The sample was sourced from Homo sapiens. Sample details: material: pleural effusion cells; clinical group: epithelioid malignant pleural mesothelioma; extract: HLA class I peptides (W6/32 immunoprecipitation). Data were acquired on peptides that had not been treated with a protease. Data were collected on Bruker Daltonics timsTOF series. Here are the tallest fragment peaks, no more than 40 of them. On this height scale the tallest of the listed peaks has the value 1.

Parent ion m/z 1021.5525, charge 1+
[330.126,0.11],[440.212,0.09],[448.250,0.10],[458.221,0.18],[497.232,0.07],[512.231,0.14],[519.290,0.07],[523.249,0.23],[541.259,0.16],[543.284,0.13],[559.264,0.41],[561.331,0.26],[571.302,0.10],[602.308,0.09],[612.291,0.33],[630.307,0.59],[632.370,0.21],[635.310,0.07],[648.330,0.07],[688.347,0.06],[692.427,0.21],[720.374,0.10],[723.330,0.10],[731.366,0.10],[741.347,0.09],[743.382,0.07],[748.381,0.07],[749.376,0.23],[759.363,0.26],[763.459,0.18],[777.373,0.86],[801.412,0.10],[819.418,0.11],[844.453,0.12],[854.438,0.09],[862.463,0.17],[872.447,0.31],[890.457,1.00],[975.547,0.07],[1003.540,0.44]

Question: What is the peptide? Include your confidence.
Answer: EEAKTAFLL 99%

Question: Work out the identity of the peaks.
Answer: 330.13 [b(3)], 440.21 [b(4)-18], 448.25 [internal KTAF], 458.22 [b(4)], 541.26 [b(5)-18], 559.26 [b(5)], 602.31 [a(6)], 612.29 [b(6)-18], 630.31 [b(6)], 692.43 [y(6)], 749.38 [a(7)], 759.36 [b(7)-18], 763.46 [y(7)], 777.37 [b(7)], 862.46 [a(8)], 872.45 [b(8)-18], 890.46 [b(8)], 1003.54 [prec-18]